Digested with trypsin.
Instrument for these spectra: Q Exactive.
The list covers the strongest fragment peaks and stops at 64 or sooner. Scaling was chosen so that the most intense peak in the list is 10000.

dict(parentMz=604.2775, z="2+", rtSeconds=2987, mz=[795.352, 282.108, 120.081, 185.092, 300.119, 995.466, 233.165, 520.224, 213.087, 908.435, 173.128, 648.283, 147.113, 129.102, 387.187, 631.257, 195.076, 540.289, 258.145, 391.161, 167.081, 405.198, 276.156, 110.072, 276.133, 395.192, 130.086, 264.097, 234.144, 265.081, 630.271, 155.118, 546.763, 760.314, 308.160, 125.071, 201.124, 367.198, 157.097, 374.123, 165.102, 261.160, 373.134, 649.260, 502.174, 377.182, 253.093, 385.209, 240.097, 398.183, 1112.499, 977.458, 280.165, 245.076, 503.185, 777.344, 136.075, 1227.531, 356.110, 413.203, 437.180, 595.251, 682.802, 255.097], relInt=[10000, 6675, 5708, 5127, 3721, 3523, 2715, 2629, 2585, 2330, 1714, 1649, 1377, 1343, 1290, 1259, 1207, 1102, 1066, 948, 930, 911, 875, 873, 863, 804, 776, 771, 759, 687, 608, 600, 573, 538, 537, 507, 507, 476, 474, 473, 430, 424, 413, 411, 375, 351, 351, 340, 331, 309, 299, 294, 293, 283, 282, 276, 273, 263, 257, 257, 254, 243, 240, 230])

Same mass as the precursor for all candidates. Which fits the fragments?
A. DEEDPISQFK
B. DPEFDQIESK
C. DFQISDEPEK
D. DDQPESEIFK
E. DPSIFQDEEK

E
Matched fragment ions of the b and y series: 4 for A, 5 for B, 4 for C, 2 for D and 13 for E.

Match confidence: 0.99
Identified fragments: imm F at 120.081; y1-H2O at 129.102; y1-NH3 at 130.086; y1 at 147.113; internal SI-CO at 173.128; a2 at 185.092; b2-H2O at 195.076; internal SI at 201.124; b2 at 213.087; internal IF-CO at 233.165; internal DE at 245.076; y2-H2O at 258.145; internal IF at 261.160; internal FQ at 276.133; y2 at 276.156; b3-H2O at 282.108; b3 at 300.119; internal QDE at 373.134; a4 at 385.209; y3-H2O at 387.187; internal FQD at 391.161; b4-H2O at 395.192; y6++ at 398.183; y3 at 405.198; b4 at 413.203; internal QDEE at 502.174; y4 at 520.224; y9++ at 546.763; y5-H2O at 630.271; y5-NH3 at 631.257; y5 at 648.283; y6-H2O at 777.344; y6 at 795.352; y7 at 908.435; y8-H2O at 977.458; y8 at 995.466